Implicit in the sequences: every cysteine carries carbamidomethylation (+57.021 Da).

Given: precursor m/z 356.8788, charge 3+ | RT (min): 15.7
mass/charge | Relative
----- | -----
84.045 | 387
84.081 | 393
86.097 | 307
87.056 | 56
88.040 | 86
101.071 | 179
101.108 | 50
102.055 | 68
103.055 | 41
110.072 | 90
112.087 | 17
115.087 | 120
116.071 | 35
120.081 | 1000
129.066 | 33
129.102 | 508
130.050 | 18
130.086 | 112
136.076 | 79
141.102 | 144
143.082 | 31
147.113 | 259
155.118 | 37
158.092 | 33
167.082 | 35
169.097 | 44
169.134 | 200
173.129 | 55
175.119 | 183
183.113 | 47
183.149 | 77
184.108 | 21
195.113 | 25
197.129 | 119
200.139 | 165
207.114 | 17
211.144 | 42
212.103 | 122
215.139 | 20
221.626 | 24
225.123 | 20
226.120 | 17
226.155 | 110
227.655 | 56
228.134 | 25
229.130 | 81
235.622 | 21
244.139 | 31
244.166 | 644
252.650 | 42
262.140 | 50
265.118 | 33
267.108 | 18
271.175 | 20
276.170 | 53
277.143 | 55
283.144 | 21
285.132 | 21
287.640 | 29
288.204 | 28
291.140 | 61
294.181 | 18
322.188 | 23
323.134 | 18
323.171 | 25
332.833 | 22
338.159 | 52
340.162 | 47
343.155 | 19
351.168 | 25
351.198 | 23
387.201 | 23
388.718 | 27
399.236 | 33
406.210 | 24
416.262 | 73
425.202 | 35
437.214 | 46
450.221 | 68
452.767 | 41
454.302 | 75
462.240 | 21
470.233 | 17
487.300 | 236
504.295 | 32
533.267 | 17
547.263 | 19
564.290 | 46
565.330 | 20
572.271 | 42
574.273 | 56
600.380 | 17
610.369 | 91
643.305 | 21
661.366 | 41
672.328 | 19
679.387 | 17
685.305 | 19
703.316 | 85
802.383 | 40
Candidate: FKPNQPLPK
Assignment confidence: highly likely, 95%
Modifications: none
Bond coverage: 5 of 8
Precursor neutral mass: 1067.615 Da
Order taken from the database: F1-K2, P3-N4, P6-L7
Peak assignments: 120.081 -> immonium F, 244.166 -> y2, 129.102 -> y1-H2O, 84.081 -> immonium K-NH3, 84.045 -> immonium Q-NH3, 86.097 -> immonium L/I, 147.113 -> y1, 101.071 -> immonium Q, 130.086 -> y1-NH3, 226.155 -> y2-H2O, 454.302 -> y4, 227.655 -> y4++, 87.056 -> immonium N, 276.170 -> b2, 101.108 -> immonium K, 340.162 -> internal-PNQ, 452.767 -> y8-NH3++, 244.139 -> b4++, 388.718 -> y7-NH3++, 235.622 -> b4-NH3++, 565.330 -> y5-NH3
Likely also present: APPVEHFDR [z=3] - 169.097 -> b2, 175.119 -> y1, 437.214 -> y3, 574.273 -> y4, 703.316 -> y5, 802.383 -> y6

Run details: Proteins were proteolysed with trypsin. Method used for fragmentation: HCD.